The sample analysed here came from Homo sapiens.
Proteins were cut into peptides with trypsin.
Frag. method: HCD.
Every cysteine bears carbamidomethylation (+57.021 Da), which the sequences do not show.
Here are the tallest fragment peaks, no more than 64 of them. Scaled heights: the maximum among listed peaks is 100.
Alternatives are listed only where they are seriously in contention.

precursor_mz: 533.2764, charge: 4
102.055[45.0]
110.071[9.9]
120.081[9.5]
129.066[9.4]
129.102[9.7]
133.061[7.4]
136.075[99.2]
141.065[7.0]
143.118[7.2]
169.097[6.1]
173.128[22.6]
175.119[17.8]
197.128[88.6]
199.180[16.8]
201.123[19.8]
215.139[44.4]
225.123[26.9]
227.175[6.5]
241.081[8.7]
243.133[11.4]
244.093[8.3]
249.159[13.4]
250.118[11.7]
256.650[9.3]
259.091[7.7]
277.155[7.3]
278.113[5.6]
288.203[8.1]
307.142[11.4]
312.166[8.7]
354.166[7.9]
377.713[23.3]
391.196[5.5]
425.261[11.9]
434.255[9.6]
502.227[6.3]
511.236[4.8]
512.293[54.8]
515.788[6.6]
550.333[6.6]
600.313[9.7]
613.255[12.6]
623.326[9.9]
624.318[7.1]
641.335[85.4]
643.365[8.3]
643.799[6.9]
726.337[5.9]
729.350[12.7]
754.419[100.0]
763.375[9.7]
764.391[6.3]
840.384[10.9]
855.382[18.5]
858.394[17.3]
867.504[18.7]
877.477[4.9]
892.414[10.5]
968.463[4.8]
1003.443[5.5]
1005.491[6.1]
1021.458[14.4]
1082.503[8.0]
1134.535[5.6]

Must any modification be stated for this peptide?
No, nothing to report.

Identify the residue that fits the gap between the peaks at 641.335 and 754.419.
The gap amounts to 113.084; the matching residue is leucine or isoleucine (L/I) at residue mass 113.084.

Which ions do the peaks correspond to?
102.055 a1, 110.071 Imm-H, 136.075 Imm-Y, 175.119 y1, 199.180 internal LL-CO, 215.139 a2, 225.123 b2-H2O, 227.175 internal LL, 241.081 internal EE-H2O, 243.133 b2, 249.159 internal YL-CO, 250.118 internal NY-CO, 256.650 y4++, 259.091 internal EE, 277.155 internal YL, 278.113 internal NY, 288.203 y2, 312.166 y5-H2O++, 354.166 b3-H2O, 377.713 y6++, 391.196 internal LNY, 425.261 y3, 434.255 y7++, 502.227 internal ETRD, 512.293 y4, 515.788 y8++, 623.326 y5-H2O, 641.335 y5, 754.419 y6, 855.382 b7-H2O, 867.504 y7, 968.463 b8-H2O, 1082.503 b9-H2O

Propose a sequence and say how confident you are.
* ELEETRDLNYLLESHLR (prob. 99%)